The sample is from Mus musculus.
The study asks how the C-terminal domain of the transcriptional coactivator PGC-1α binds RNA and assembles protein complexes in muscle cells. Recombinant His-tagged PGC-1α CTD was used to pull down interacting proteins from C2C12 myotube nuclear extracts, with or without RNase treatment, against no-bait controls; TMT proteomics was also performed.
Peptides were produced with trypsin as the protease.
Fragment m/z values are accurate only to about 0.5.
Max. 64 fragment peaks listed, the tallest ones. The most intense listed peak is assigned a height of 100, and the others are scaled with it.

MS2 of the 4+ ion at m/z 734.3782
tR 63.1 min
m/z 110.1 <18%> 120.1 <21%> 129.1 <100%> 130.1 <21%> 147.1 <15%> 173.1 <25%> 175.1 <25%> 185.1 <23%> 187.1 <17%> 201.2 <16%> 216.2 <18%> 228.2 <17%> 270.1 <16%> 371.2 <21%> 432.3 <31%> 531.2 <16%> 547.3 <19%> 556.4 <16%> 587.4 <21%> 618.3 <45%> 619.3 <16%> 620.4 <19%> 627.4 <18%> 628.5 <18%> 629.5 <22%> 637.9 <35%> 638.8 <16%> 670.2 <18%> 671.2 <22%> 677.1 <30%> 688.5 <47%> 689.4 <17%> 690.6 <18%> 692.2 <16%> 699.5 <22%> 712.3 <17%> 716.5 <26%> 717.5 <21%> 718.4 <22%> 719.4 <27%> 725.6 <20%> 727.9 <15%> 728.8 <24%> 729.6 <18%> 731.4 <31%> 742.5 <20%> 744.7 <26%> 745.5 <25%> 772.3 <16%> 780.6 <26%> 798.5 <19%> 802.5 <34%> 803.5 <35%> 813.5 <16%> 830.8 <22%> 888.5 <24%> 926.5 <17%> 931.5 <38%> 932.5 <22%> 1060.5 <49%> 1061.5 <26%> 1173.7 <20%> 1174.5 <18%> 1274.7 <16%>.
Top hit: VKSLQADTTNTDTALTTLEEALADKER - 99%
Formula: C122H208N34O49 | Theoretical neutral mass: 2933.4829 Da | Matched intensity: 41% | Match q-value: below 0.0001 | From protein: ELKS/Rab6-interacting/CAST family member 1 (Erc1, Q99MI1) | Organism: Mus musculus | Precursor neutral mass: 2933.484 Da | Residues the ladder does not order: V1-K2, S3-Q5, T8-T11, D12-T13, A14-T16, K25-E26
Labelled peaks: {"175.1": "y1", "432.3": "y3", "547.3": "y4", "618.3": "y5", "731.4": "y6", "802.5": "y7", "931.5": "y8", "1060.5": "y9", "1173.7": "y10", "587.4": "y10++", "1274.7": "y11", "888.5": "y16++", "228.2": "b2", "556.4": "b5", "627.4": "b6", "742.5": "b7", "688.5": "b13++", "926.5": "b9-H2O", "637.9": "b12++ or y11++", "780.6": "y14++ or b15++", "619.3": "y5 isotope", "932.5": "y8 isotope", "1061.5": "y9 isotope", "1174.5": "y10 isotope"}